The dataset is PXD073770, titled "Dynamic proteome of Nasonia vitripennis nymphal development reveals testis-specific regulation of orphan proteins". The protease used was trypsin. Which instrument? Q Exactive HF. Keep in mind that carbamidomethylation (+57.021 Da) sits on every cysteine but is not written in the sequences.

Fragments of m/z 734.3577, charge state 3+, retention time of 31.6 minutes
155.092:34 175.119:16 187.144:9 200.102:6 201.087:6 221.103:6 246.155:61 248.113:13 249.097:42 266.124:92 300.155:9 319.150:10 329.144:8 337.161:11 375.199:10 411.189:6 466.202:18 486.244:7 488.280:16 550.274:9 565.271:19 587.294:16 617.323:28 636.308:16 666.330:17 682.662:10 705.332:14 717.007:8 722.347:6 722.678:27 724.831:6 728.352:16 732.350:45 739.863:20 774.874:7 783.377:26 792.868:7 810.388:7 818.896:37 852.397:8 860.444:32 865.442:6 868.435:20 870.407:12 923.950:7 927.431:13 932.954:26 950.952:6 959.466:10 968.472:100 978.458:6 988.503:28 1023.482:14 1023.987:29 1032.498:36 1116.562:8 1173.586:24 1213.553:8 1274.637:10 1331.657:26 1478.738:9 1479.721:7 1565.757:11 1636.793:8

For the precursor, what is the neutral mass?
Applying (m/z − 1.00728) × 3 yields 2200.051 Da.

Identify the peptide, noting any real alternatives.
1. HQAEVASFGTGQQKDELEAR [99%]

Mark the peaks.
175.119 [y1]; 200.102 [QA internal]; 201.087 [AE internal]; 246.155 [y2]; 248.113 [b2-H2O]; 249.097 [b2-NH3]; 266.124 [b2]; 300.155 [AEV internal]; 319.150 [b3-H2O]; 329.144 [QAE internal]; 337.161 [b3]; 375.199 [y3]; 466.202 [b4]; 486.244 [y8-NH3++]; 488.280 [y4]; 550.274 [y9-NH3++]; 565.271 [b5]; 587.294 [y10++]; 617.323 [y5]; 636.308 [b6]; 666.330 [y12++]; 705.332 [b7-H2O]; 728.352 [precursor-H2O+++]; 732.350 [y6]; 739.863 [y13++]; 774.874 [y14-NH3++]; 783.377 [y14++]; 792.868 [b15++]; 810.388 [y15-NH3++]; 818.896 [y15++]; 852.397 [b8-H2O]; 860.444 [y7]; 868.435 [y16++]; 870.407 [b8]; 923.950 [y17-H2O++]; 927.431 [b9]; 932.954 [y17++]; 959.466 [y18-H2O++]; 968.472 [y18++]; 978.458 [b18++]; 988.503 [y8]; 1023.987 [y19-NH3++]; 1032.498 [y19++]; 1116.562 [y9]; 1173.586 [y10]; 1213.553 [b12]; 1274.637 [y11]; 1331.657 [y12]; 1565.757 [y14]; 1636.793 [y15]

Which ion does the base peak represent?
It is y18++ at m/z 968.472: the last 18 residues (AEVASFGTGQQKDELEAR), charge 2+.